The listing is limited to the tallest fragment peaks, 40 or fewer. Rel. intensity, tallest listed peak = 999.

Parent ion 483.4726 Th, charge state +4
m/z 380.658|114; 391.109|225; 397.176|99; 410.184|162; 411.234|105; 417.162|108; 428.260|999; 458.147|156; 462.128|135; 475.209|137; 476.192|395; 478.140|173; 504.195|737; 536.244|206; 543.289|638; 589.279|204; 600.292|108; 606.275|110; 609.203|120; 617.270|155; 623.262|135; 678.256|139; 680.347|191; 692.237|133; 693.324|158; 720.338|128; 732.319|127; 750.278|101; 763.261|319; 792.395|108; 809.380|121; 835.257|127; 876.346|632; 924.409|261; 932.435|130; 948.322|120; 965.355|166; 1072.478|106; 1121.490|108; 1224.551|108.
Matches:
#1 M(ox)C(cam)T(-h2o)LIDKFDEHDGPVR (55%)
#2 M(ox)C(cam)TLID(-h2o)KFDEHDGPVR (35%)
Localization is not certain.
Protein: Coatomer subunit alpha (Copa, Q8CIE6)
Organism: Mus musculus
Precursor neutral mass: 1929.861 Da
What each peak is (top candidate): b3 at 391.109 | y4-NH3 at 411.234 | y4 at 428.260 | b4 at 504.195 | y9++ at 536.244 | y5 at 543.289 | a5 at 589.279 | y10++ at 600.292 | b5 at 617.270 | y6 at 680.347 | b6 at 732.319 | y7 at 809.380 | y8 at 924.409

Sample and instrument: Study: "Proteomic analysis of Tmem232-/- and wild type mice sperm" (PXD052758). Sample species: Mus musculus. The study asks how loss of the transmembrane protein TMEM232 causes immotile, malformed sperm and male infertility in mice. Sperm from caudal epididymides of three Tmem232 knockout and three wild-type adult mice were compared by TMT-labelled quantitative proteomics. The protease here was trypsin. The mass spectrometer used for acquisition was timsTOF Pro. These are deconvoluted peaks, so an ion of higher charge, the precursor included, can appear at its 1+ m/z.